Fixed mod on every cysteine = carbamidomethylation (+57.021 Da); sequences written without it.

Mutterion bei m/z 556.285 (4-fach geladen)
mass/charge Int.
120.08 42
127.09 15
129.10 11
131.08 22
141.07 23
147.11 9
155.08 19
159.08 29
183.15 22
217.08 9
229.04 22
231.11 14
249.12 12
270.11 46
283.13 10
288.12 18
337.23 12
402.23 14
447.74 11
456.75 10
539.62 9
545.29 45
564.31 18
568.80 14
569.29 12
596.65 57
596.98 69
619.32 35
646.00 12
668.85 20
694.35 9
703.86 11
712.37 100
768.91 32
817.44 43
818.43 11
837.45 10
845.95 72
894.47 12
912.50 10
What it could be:
- ASEFPGPLSVTSHGRPEAPGTK (prob. 99%)
Intensity explained: 85%; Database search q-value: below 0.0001; Source protein: Protein FAM171A1 (FAM171A1, Q5VUB5); Location: 370-391; Precursor neutral mass: 2221.111 Da; Order taken from the database: A1-S2, S12-H13, G14-A18, P19-T21
Labelled peaks: 147.11 y1 | 402.23 y4 | 912.50 y9 | 456.75 y9++ | 568.80 y11++ | 619.32 y12++ | 668.85 y13++ | 712.37 y14++ | 768.91 y15++ | 817.44 y16++ | 545.29 y16+++ | 845.95 y17++ | 564.31 y17+++ | 894.47 y18++ | 596.65 y18+++ | 159.08 b2 | 288.12 b3 | 129.10 y1-H2O | 837.45 y8-H2O | 447.74 y9-H2O++ | 703.86 y14-NH3++ | 141.07 b2-H2O | 270.11 b3-H2O | 131.08 a2 | 127.09 PG-CO internal | 155.08 PG internal | 217.08 SE internal | 120.08 immonium F | 596.98 y18+++ isotope

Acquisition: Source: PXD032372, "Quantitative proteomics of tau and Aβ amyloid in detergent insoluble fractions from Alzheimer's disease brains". In terms of species, the sample is from Homo sapiens. Conditions of this sample: material: frontal cortex; clinical group: Alzheimer's disease. The proteins underwent trypsin digestion. Instrument: Orbitrap Eclipse (fragmentation by HCD).